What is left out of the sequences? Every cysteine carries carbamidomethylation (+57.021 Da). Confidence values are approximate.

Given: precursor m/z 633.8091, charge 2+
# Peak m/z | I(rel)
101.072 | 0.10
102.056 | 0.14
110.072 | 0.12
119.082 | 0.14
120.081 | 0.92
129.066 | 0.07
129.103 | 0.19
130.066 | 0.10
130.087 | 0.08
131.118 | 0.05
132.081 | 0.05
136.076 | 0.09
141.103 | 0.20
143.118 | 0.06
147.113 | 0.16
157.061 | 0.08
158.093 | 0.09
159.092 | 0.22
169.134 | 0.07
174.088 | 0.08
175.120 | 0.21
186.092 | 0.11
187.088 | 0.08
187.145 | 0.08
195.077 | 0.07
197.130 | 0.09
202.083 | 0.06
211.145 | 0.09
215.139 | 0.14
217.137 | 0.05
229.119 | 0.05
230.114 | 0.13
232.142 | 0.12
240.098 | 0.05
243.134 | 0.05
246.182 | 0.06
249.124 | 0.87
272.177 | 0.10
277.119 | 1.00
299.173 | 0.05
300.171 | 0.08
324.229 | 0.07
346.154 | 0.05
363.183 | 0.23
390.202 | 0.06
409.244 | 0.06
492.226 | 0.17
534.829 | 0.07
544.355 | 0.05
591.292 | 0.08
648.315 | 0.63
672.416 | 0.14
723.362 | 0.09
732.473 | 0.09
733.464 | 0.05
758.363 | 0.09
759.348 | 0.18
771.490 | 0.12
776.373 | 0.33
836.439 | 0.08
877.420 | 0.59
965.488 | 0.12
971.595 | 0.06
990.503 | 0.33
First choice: FELTQGVEMGR
Est. probability: 99%
Theoretical neutral mass: 1265.6074 Da
Error: -3.0 ppm
Backbone bonds with an ion: 9 of 10
From protein: Phenazine biosynthesis PhzC/PhzF protein (NCU11356, A7UWZ8)
Position in protein: 289-299
Taxon: Neurospora crassa
Observed mass: 1265.604 Da
Fragment matches: 101.072 [imm. Q] | 102.056 [imm. E] | 120.081 [imm. F] | 158.093 [y1-NH3] | 175.120 [y1] | 187.145 [LT-CO internal] | 197.130 [LT-H2O internal] | 215.139 [LT internal] | 229.119 [VE internal] | 230.114 [TQ internal] | 232.142 [y2] | 243.134 [EL internal] | 249.124 [a2] | 277.119 [b2] | 346.154 [y3-NH3] | 363.183 [y3] | 390.202 [b3] | 492.226 [y4] | 591.292 [y5] | 648.315 [y6] | 758.363 [b7-NH3] | 759.348 [y7-NH3] | 776.373 [y7] | 877.420 [y8] | 990.503 [y9]

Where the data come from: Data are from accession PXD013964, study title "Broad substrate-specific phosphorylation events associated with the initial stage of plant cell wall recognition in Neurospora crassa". The sample is from Neurospora crassa. Sample details: strain: FGSC 2489; genotype: wild type; medium: Vogel's salts, pre-grown on 2% sucrose; treatment: D-xylose; dose: 2 mM; time: 2 minute. Enzymatic digestion was performed using trypsin. MS instrument: Q Exactive.